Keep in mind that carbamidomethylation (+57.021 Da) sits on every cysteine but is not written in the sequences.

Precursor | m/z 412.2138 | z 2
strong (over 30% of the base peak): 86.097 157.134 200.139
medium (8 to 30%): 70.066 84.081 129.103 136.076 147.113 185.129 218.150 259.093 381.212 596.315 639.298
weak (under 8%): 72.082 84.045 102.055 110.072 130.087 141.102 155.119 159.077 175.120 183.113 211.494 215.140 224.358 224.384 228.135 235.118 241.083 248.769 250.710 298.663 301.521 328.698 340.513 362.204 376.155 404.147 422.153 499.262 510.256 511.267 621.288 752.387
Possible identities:
#1 ALEEYAK (70%)
#2 AIEEYAK (25%)
The I/L forms fit the peaks equally well.
Neutral mass: 822.413 Da
Fragment annotation for the leading candidate: E-18 immonium 84.045, K-17 immonium 84.081, L/I immonium 86.097, E immonium 102.055, y1-18 129.103, y1-17 130.087, Y immonium 136.076, y1 147.113, a2 157.134, b2 185.129, y2-18 200.139, y2 218.150, internal EE-18 241.083, internal EE 259.093, y3 381.212, internal EEY-18 404.147, internal EEY 422.153, y4 510.256, y5-18 621.288, y5 639.298, y6 752.387

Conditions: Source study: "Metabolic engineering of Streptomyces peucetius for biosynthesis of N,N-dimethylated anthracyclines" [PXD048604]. Sampled organism(s): Streptomyces peucetius subsp. caesius. Enzymatic digestion was performed using trypsin. Instrument: Q Exactive HF (fragmentation by HCD).